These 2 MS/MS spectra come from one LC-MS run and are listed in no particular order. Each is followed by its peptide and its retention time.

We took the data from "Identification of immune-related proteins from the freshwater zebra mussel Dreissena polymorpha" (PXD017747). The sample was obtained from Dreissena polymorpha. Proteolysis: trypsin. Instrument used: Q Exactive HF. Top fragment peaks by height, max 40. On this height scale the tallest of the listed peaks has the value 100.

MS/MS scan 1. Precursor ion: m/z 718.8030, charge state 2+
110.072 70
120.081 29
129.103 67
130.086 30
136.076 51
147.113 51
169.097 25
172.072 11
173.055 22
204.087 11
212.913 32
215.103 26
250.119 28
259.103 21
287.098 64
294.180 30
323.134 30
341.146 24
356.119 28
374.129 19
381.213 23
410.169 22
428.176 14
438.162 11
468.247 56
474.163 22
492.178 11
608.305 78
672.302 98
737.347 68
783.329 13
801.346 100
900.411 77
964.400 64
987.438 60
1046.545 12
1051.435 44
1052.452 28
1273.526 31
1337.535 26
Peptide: VN(+0.98)GNSYEGM(+15.99)SSFK
Reliability: 99%
Matched peaks: imm. F = 120.081 | y1-H2O = 129.103 | y1-NH3 = 130.086 | imm. Y = 136.076 | y1 = 147.113 | int. GN = 172.072 | int. N(+0.98)G = 173.055 | b2 = 215.103 | int. GNS = 259.103 | int. N(+0.98)GN = 287.098 | y2 = 294.180 | int. N(+0.98)GNS = 374.129 | y3 = 381.213 | y4 = 468.247 | y6-CH4SO = 608.305 | y6 = 672.302 | y7-CH4SO = 737.347 | y7-H2O = 783.329 | y7 = 801.346 | y8-CH4SO = 900.411 | y8 = 964.400 | y9-CH4SO = 987.438 | y9 = 1051.435 | y12-CH4SO = 1273.526 | y12 = 1337.535
tR = 35.1 min

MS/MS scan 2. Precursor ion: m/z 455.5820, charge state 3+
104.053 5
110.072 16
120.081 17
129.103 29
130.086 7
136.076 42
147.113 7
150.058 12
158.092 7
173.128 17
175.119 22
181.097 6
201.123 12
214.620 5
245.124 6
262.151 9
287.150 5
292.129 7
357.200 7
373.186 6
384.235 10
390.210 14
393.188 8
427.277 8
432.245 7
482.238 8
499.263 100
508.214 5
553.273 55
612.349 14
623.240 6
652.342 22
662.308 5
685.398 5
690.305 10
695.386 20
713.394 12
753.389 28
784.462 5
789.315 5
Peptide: RINDITVYQSR
Reliability: 99%
Matched peaks: imm. Y = 136.076 | y1-NH3 = 158.092 | int. TV-CO = 173.128 | y1 = 175.119 | int. TV = 201.123 | y2-NH3 = 245.124 | y2 = 262.151 | int. YQ = 292.129 | b6^2+ = 357.200 | y3-NH3 = 373.186 | b3 = 384.235 | y3 = 390.210 | b4-NH3 = 482.238 | b4 = 499.263 | y4 = 553.273 | b5 = 612.349 | y5 = 652.342 | a6 = 685.398 | b6-H2O = 695.386 | b6 = 713.394 | y6 = 753.389
tR = 36.2 min